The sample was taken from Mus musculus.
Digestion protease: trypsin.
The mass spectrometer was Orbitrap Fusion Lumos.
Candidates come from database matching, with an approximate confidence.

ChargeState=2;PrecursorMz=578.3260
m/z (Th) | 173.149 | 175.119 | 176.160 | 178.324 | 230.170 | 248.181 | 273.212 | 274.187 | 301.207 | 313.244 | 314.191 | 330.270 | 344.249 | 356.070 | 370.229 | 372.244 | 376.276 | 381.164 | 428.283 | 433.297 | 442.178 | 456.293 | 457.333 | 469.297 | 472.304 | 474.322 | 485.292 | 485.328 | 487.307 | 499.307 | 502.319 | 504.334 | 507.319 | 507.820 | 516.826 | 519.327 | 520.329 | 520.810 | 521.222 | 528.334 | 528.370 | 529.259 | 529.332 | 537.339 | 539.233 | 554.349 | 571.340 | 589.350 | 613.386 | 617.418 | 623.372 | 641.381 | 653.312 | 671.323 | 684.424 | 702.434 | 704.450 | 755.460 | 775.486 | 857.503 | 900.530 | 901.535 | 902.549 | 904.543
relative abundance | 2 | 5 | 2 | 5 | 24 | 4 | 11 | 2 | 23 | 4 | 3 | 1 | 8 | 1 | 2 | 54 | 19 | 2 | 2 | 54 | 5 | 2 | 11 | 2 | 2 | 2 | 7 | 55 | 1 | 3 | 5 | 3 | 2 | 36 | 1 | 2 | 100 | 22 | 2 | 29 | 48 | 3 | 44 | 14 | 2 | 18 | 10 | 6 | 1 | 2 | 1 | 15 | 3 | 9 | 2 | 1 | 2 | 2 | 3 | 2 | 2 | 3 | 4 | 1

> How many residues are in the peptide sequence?
It has 7 residues.

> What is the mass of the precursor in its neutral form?
With 1.00728 as the proton mass, (m/z − 1.00728) × 2 = 1154.637 Da.

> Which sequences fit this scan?
- [+229.1629]-AAIC[+47.9847]SGK[+229.1629]: highly likely, 90%

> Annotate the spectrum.
cleaved tag = 230.17; a1 = 273.21; b1 = 301.21; a2 = 344.25; b2 = 372.24; y1 = 376.28; y2 = 433.30; a3 = 457.33; b3 = 485.33; y3-H2O = 502.32; y3 = 520.33; y4-H2O = 653.31; y4 = 671.32

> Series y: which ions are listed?
y1, y2, y3 and y4.

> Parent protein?
Glyceraldehyde-3-phosphate dehydrogenase (Gapdh, P16858), residues 19 to 25 (shared; other genes: 1).